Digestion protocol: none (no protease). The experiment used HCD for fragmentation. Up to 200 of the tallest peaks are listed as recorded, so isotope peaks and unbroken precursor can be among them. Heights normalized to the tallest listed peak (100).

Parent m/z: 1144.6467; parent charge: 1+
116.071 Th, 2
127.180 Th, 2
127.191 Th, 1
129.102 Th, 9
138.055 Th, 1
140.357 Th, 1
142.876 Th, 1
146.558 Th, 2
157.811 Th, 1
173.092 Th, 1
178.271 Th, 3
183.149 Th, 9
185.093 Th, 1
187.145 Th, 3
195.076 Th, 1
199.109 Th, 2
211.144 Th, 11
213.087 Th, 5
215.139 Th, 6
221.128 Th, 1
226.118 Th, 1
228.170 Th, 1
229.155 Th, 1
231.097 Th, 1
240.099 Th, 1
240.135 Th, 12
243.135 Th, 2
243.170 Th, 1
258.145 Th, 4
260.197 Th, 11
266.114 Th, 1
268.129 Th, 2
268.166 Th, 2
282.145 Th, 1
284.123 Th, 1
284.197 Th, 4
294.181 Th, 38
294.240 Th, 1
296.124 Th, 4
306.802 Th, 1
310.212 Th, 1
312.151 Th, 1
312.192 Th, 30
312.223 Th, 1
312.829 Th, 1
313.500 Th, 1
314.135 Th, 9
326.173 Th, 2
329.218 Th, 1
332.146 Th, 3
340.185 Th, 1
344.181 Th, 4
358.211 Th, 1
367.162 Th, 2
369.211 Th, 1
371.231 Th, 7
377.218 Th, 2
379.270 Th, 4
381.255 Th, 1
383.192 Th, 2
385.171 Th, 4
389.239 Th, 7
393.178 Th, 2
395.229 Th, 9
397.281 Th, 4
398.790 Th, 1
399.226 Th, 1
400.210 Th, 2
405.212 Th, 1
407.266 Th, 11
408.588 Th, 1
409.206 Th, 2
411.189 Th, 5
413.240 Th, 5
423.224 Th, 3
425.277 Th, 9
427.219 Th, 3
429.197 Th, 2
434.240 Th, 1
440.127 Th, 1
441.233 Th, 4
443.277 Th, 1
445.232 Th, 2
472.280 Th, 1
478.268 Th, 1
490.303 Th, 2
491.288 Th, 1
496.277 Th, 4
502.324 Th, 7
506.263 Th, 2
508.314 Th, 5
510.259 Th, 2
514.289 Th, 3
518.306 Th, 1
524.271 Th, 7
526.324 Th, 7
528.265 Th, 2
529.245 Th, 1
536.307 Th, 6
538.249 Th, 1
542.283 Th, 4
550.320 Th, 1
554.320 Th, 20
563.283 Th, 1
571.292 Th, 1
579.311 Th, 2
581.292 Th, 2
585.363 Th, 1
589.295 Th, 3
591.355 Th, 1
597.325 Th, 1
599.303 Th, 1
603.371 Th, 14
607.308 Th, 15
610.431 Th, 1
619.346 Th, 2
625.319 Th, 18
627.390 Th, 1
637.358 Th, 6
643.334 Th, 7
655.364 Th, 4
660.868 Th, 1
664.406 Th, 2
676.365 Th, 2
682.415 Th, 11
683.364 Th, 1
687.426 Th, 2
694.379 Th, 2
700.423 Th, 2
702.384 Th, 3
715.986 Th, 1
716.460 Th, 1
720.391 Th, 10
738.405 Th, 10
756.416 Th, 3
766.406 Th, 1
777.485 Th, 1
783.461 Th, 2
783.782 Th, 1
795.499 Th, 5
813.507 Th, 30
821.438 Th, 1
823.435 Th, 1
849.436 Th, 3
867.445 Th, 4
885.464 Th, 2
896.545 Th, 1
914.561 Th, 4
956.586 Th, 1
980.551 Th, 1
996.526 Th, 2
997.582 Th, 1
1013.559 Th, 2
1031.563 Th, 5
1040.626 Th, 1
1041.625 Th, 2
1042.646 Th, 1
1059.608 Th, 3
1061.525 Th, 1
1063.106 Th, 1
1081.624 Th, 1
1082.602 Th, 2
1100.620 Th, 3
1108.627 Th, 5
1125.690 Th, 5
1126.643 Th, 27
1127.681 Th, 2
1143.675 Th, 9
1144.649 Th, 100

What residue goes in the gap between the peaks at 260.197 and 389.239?
Observed difference: 129.042. Matching residue: glutamate (E). Residue mass: 129.043.

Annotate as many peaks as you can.
260.197 -> y2 +KL, 389.239 -> y3 +E, 502.324 -> y4 +I, 603.371 -> y5 +T, 716.460 -> y6 +L, 813.507 -> y7 +P, 914.561 -> y8 +T, 231.097 -> b2 +ET, 332.146 -> b3 +T, 429.197 -> b4 +P, 542.283 -> b5 +L, 643.334 -> b6 +T, 756.416 -> b7 +I, 885.464 -> b8 +E, 1013.559 -> b9 +K, 371.231 -> y3-H2O, 585.363 -> y5-H2O, 795.499 -> y7-H2O, 896.545 -> y8-H2O, 997.582 -> y9-H2O, 524.271 -> b5-H2O, 625.319 -> b6-H2O, 738.405 -> b7-H2O, 867.445 -> b8-H2O, 996.526 -> b9-NH3, 514.289 -> a5, 1126.643 -> precursor-H2O, 1144.649 -> precursor, 294.181 -> int. TPL-H2O, 312.192 -> int. TPL, 326.173 -> int. TIE-H2O, 344.181 -> int. TIE, 413.240 -> int. TTPL, 425.277 -> int. PLTI, 472.280 -> int. TIEK, 554.320 -> int. PLTIE, 682.415 -> int. PLTIEK

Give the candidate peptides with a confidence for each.
ETTPLTIEKL (99%)

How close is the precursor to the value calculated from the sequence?
Theory gives m/z 1144.6460; the error is then +0.6 ppm.

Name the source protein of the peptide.
G1/S-specific cyclin-D3 (CCND3, P30281), residues 115 to 124.

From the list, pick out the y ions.
y2, y3, y4, y5, y6, y7 and y8.